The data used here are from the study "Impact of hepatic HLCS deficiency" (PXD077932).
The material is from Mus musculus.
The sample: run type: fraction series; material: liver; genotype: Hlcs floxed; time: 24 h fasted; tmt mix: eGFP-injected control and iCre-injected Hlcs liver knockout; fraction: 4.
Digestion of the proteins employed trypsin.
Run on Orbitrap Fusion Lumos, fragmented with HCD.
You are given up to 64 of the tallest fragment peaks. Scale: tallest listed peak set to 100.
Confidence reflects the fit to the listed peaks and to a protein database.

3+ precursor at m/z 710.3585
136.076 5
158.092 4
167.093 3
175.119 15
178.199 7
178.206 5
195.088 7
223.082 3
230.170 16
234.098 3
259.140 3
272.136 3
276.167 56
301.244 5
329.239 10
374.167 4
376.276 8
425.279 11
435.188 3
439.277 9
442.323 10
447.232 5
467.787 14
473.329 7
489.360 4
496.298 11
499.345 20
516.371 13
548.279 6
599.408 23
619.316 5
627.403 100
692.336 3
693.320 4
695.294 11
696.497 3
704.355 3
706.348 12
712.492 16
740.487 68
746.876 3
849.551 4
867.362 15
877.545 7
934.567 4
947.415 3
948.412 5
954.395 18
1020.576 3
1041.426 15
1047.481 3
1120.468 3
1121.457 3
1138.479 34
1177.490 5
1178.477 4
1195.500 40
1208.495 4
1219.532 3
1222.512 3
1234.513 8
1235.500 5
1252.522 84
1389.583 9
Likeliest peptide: no confident match